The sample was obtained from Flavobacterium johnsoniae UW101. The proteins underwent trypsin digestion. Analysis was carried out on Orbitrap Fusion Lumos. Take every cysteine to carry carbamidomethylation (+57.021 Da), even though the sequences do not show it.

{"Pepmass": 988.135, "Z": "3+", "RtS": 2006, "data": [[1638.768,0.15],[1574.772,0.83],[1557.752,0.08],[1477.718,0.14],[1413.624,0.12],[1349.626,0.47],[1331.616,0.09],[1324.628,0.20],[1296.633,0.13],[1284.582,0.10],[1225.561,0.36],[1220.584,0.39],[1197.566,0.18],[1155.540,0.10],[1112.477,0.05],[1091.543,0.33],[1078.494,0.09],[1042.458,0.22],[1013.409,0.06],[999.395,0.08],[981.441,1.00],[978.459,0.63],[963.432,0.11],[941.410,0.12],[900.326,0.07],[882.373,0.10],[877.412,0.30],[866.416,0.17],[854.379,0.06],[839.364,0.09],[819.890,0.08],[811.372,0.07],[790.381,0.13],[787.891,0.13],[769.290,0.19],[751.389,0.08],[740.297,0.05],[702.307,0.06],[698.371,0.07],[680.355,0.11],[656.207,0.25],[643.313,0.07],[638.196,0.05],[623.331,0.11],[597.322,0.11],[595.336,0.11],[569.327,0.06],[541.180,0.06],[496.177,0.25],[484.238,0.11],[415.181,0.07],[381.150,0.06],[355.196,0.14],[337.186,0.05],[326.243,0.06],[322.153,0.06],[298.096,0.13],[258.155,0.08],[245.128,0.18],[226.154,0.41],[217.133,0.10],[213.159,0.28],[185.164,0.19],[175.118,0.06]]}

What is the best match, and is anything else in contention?
VLICHGADDPFVPKEEITSFQQEM(+15.99)R, very high

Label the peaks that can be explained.
175.12,y1
185.16,a2
213.16,b2
258.16,y2-CH4SO
322.15,y2
326.24,b3
337.19,int PKE-H2O
355.20,int PKE
381.15,int HGAD
484.24,int PKEE
595.34,a5
597.32,int PKEEI
623.33,b5
643.31,y5-CH4SO
680.36,b6
698.37,int PKEEIT
751.39,b7
787.89,y13-CH4SO++
790.38,y6-CH4SO
811.37,y13-NH3++
819.89,y13++
854.38,y6
866.42,b8
877.41,y7-CH4SO
941.41,y7
963.43,b9-H2O
978.46,y8-CH4SO
981.44,b9
1042.46,y8
1078.49,b10
1091.54,y9-CH4SO
1155.54,y9
1197.57,a11
1220.58,y10-CH4SO
1225.56,b11
1284.58,y10
1296.63,a12
1324.63,b12
1349.63,y11-CH4SO
1413.62,y11
1477.72,y12-CH4SO
1574.77,y13-CH4SO
1638.77,y13